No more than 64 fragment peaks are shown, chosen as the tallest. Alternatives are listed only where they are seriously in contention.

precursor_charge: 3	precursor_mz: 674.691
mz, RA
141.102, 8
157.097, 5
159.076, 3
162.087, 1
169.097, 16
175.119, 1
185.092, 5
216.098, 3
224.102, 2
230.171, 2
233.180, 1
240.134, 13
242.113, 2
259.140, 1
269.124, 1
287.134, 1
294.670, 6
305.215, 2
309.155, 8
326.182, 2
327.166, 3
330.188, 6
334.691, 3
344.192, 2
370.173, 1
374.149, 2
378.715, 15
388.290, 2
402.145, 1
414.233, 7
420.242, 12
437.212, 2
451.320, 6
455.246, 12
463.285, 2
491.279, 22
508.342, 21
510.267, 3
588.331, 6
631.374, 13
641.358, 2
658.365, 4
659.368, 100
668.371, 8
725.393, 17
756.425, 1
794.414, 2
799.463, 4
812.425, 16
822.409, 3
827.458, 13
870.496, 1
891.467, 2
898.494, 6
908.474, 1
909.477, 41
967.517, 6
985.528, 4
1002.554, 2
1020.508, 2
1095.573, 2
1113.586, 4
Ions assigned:
659.368 → b4
909.477 → y6
491.279 → b2
508.342 → y2
725.393 → y4
169.097 → AP internal
812.425 → y5
827.458 → b6
240.134 → APA internal
631.374 → a4
455.246 → y6++
420.242 → b1
668.371 → y3
141.102 → AP-CO internal
451.320 → y1
898.494 → b7
588.331 → b3
967.517 → b8-H2O
157.097 → PS-CO internal
185.092 → PS internal
1113.586 → b9
985.528 → b8
799.463 → a6
216.098 → SQ internal
327.166 → PAAS internal
159.076 → AS internal
510.267 → y7-H2O++
334.691 → y3++
305.215 → cleaved tag
224.102 → PSG-H2O internal
641.358 → b4-H2O
891.467 → y6-H2O
242.113 → PSG internal
1020.508 → y7-NH3
463.285 → a2
1095.573 → b9-H2O
794.414 → y5-H2O
402.145 → PSGC(cam) internal
870.496 → a7
756.425 → b5
269.124 → ASQ-H2O internal
370.173 → QPSG internal
287.134 → ASQ internal
Candidate peptides: {"(tmtpro)-DAPAPAASQPSGC(cam)GK(tmtpro)": "confident, 99%"}
PTMs: a TMTpro tag on the N-terminus, carbamidomethylation on C13 and a TMTpro tag on K15
Elemental formula: C73[13C]14H142N20[15N]4O28S
Monoisotopic mass: 2021.0497 Da
Intensity explained: 85%
Organism: Homo sapiens
Neutral mass: 2021.051 Da

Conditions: The sample derives from Homo sapiens. Conditions of this sample: material: cells. Enzymatic digestion was performed using trypsin. Fragmentation by HCD.